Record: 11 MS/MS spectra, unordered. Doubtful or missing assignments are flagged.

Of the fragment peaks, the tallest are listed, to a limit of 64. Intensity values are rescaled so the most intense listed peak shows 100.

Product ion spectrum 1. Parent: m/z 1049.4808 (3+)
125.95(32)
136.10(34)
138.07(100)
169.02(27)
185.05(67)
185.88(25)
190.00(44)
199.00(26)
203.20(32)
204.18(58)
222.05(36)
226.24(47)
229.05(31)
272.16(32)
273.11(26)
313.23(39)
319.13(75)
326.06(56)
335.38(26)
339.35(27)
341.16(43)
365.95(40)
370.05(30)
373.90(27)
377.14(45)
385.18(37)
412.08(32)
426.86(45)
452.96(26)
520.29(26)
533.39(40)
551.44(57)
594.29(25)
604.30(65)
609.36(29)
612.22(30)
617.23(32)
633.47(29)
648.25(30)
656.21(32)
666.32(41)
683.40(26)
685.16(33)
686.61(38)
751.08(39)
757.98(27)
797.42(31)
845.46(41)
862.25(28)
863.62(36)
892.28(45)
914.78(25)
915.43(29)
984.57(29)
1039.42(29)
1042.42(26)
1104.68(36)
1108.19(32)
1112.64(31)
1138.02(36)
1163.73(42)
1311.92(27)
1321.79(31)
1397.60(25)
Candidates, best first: not identified

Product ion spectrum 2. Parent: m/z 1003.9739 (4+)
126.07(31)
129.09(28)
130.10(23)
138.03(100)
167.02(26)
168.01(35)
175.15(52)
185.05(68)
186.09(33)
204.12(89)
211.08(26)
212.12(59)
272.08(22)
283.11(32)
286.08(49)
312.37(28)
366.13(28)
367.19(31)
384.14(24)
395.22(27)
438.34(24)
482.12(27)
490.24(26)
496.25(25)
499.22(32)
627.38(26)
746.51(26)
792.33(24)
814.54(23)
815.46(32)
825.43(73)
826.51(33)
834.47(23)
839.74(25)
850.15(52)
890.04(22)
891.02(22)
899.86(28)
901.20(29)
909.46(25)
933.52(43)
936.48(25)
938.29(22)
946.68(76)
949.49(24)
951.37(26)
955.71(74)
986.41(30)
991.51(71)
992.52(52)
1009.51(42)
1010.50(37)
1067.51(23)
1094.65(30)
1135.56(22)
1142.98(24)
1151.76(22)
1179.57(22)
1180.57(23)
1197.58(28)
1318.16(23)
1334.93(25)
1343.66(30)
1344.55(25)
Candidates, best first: no reliable match

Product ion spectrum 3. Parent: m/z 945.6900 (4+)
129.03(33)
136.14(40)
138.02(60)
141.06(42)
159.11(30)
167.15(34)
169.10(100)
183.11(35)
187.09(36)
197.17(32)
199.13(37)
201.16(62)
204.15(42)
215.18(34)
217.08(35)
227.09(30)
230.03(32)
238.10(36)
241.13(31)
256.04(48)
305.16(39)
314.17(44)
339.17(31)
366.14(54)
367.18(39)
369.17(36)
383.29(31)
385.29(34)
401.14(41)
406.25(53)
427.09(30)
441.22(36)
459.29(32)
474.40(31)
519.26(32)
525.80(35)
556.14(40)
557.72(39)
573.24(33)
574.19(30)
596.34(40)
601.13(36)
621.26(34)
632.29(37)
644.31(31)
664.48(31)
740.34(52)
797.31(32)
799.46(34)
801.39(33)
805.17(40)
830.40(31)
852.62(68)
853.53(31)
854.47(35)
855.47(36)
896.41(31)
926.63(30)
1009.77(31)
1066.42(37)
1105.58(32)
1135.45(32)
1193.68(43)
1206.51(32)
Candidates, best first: none found

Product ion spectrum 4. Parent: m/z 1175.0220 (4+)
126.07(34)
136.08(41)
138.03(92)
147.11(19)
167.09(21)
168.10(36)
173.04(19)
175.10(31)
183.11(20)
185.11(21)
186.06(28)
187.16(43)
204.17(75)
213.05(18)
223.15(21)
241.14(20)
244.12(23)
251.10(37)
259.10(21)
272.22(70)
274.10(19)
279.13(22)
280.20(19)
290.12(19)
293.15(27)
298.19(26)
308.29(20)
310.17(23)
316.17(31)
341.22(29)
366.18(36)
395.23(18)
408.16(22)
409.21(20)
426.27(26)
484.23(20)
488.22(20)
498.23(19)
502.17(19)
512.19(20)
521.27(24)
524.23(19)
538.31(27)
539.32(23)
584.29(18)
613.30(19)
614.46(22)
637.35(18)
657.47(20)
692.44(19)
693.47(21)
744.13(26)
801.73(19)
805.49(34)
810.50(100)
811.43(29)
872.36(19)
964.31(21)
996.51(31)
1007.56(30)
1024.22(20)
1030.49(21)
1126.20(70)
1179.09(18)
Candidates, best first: not identified

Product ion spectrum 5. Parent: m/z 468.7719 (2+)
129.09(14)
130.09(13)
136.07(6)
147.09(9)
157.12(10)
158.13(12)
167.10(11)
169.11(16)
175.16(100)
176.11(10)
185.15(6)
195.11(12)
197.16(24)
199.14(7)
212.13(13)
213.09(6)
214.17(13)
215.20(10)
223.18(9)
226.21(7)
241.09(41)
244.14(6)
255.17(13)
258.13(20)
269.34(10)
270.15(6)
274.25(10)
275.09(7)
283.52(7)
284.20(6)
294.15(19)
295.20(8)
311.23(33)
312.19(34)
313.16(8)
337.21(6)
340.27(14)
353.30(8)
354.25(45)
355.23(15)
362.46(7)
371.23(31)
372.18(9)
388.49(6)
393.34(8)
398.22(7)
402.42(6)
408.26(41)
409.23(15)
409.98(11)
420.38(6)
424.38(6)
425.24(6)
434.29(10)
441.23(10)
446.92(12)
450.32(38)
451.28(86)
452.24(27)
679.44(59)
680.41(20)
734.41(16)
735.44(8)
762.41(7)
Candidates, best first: unknown

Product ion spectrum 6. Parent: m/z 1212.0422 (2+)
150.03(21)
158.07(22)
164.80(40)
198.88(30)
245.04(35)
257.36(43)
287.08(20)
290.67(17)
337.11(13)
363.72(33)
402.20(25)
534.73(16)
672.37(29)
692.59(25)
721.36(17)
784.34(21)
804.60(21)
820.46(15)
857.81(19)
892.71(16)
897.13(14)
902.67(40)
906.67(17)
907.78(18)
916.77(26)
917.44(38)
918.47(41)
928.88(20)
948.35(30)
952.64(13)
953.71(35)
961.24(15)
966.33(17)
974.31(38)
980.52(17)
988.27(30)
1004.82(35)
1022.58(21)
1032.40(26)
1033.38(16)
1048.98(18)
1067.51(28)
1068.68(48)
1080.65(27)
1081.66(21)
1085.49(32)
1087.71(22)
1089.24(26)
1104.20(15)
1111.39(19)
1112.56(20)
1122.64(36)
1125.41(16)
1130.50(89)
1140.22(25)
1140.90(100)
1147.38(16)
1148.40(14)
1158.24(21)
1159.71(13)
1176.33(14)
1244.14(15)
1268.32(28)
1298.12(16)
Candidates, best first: not identified

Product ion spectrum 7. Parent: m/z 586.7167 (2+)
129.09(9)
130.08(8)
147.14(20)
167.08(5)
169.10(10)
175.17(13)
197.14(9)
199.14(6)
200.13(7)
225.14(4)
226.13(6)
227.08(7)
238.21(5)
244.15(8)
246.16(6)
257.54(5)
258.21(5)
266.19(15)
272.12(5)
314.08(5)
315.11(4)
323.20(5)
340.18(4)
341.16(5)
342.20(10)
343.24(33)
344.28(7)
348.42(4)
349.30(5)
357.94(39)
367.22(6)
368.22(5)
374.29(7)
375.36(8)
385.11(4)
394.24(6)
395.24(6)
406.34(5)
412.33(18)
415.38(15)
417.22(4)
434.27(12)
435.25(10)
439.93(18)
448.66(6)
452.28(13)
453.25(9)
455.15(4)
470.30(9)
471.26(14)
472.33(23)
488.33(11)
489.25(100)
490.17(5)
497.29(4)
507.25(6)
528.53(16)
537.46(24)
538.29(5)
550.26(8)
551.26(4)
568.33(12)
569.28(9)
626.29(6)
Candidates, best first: no confident match

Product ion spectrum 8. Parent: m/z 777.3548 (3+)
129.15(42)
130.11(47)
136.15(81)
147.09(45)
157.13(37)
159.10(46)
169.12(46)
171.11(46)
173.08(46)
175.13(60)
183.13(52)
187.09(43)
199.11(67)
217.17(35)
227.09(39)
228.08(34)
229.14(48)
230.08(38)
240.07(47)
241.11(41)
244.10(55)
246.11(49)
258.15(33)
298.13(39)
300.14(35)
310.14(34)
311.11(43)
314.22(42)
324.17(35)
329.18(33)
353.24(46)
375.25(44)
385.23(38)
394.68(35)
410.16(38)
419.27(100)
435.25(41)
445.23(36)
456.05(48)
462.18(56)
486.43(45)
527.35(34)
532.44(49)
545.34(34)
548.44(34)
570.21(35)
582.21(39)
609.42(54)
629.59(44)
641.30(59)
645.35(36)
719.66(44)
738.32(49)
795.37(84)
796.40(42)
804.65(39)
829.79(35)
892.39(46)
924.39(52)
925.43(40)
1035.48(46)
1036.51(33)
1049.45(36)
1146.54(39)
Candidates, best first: unknown

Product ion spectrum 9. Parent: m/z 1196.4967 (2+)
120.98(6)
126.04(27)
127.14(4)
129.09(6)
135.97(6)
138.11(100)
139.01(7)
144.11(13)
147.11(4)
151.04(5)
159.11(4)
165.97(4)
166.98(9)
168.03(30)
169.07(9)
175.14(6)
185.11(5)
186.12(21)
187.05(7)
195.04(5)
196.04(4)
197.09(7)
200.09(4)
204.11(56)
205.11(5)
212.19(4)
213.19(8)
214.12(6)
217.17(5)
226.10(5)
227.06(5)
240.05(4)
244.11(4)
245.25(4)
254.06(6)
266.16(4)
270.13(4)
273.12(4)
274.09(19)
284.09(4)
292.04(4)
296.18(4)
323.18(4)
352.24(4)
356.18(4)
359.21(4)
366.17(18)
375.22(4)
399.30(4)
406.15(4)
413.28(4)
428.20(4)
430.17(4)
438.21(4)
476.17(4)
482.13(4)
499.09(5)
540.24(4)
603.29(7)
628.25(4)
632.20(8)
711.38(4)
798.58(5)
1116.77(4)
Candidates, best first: unknown

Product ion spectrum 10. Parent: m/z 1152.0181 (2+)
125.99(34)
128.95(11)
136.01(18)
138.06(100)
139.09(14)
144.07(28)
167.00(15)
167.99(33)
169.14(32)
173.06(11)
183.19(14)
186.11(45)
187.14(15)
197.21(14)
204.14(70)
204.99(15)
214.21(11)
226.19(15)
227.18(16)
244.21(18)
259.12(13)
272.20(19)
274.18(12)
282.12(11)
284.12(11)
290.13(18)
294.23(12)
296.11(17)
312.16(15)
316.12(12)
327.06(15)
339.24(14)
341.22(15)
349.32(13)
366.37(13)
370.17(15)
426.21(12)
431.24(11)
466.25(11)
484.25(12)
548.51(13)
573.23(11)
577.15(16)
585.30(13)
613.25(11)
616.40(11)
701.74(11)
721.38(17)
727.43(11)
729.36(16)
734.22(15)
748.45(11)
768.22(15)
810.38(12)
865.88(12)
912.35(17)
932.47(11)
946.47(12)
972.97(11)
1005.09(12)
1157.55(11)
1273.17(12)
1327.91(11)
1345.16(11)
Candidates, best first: no confident match

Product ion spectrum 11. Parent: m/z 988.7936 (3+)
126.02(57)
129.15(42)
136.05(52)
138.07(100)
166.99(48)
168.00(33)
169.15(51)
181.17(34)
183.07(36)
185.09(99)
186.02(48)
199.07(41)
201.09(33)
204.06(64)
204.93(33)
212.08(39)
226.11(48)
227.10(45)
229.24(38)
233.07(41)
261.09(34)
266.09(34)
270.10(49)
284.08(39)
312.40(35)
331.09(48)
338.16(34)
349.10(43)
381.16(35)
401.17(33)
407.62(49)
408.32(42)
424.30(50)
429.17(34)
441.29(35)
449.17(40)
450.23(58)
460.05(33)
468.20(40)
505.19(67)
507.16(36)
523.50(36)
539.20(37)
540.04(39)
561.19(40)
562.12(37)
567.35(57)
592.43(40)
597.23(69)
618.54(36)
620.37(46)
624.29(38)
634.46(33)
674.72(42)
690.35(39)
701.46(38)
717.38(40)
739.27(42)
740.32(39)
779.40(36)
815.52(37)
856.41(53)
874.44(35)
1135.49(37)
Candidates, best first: unassigned

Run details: The biological source of the sample is Mus musculus. Instrument = Orbitrap Fusion Lumos. MS2 resolution: low (0.5 m/z tolerance).